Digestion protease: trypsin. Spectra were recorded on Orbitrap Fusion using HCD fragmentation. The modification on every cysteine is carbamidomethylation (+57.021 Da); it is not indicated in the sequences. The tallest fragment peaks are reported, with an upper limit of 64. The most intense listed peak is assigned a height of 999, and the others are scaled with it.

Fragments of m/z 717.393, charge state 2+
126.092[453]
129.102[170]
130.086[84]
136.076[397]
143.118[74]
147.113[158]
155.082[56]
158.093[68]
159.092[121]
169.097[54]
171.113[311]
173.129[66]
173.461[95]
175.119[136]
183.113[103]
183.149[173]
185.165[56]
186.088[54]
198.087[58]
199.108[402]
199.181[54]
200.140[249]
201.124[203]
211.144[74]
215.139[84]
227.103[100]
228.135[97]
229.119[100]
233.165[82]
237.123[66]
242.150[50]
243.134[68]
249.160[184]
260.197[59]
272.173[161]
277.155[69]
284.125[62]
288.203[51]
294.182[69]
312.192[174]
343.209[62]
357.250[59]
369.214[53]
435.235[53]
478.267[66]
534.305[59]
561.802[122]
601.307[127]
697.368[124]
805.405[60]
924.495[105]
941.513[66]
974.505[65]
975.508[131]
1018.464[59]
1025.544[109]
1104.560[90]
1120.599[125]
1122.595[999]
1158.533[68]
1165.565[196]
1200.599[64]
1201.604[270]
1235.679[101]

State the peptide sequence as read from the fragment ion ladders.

Precursor: m/z 717.393; charge: 2+; neutral mass: 1432.771 Da.

From a start of water plus a proton (19.018), the y ions read from the C-terminal end:
y1 175.119: +156.101 = R
y2 272.173: +97.054 = P
y3 435.235: +163.062 = Y
y4 534.305: +99.070 = V
y5 697.368: +163.063 = Y
y7 924.495: +227.127 = perhaps A + R, or L/I + N, or Q + V (order unknown)
y8 1025.544: +101.049 = T
y9 1122.595: +97.051 = P
y10 1235.679: +113.084 = L/I
Spacing between the final y ion and MH+: 198.10 = perhaps P + T (order unknown)

b ions: N-terminus first, starting mass one proton (1.007):
b2 199.108: +198.101 = perhaps P + T (order unknown)
b3 312.192: +113.084 = L/I

Partial sequence: [198.101]LPT[227.127]YVYPR. Any L could be I.

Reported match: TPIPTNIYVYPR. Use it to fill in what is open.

TP accounts for the 198.101 gap (calc. 198.100).
NI accounts for the 227.127 gap (calc. 227.127).
Whole peptide: calculated 1432.771 Da, measured 1432.771.

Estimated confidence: 99%
Matched peaks: y1 +R = 175.119 | y2 +P = 272.173 | y3 +Y = 435.235 | y4 +V = 534.305 | y5 +Y = 697.368 | y7 +NI = 924.495 | y8 +T = 1025.544 | y9 +P = 1122.595 | y9^2 = 561.802 | y10 +I = 1235.679 | b2 +TP = 199.108 | b3 +I = 312.192 | y1-NH3 = 158.093 | b3-H2O = 294.182 | a2 = 171.113 | internal PI-CO = 183.149 | internal NI-CO = 200.140 | internal PI = 211.144 | internal NI = 228.135 | internal IY-CO = 249.160 | internal IY = 277.155 | Y immonium = 136.076